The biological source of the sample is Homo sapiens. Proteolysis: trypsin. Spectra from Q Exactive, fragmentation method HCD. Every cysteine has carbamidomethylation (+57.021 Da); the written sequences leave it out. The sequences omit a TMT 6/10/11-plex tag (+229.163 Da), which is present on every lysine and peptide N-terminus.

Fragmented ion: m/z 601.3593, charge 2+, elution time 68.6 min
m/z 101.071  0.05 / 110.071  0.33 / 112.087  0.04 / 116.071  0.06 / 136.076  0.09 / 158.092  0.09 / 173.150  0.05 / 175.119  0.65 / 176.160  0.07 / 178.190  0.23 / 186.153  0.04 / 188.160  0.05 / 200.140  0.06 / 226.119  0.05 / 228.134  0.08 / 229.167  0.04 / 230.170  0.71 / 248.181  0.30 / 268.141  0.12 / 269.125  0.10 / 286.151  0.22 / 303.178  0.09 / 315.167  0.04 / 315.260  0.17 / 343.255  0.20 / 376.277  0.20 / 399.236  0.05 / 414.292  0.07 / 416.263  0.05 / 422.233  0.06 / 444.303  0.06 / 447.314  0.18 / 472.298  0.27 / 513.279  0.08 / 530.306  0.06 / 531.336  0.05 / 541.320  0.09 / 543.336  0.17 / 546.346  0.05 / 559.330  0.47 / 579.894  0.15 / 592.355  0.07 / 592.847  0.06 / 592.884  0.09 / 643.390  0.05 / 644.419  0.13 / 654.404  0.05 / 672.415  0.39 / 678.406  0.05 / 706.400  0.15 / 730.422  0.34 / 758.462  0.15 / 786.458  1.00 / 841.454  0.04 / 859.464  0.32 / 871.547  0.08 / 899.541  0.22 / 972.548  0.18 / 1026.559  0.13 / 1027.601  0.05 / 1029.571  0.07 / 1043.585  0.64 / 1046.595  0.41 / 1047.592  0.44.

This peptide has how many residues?
The peptide has 8 residues.

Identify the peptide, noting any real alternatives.
1) LESLNIQR, probability 99%

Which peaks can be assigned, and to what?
{"immonium Q": 101.071, "immonium R-NH3": 112.087, "y1-NH3+": 158.092, "y1+": 175.119, "int(LN-CO)": 200.140, "int(LN)": 228.134, "tag ion": 230.170, "y2-NH3+": 286.151, "y2+": 303.178, "int(SLN)": 315.167, "a1+": 315.260, "b1+": 343.255, "y3-NH3+": 399.236, "y3+": 416.263, "a2+": 444.303, "b2+": 472.298, "y4-NH3+": 513.279, "y4+": 530.306, "a3+": 531.336, "b3-H2O+": 541.320, "b3+": 559.330, "prec-H2O++": 592.355, "prec-NH3++": 592.847, "y5+": 643.390, "a4+": 644.419, "b4-H2O+": 654.404, "b4+": 672.415, "y6+": 730.422, "a5+": 758.462, "b5+": 786.458, "y7-H2O+": 841.454, "y7+": 859.464, "a6+": 871.547, "b6+": 899.541, "b7+": 1027.601}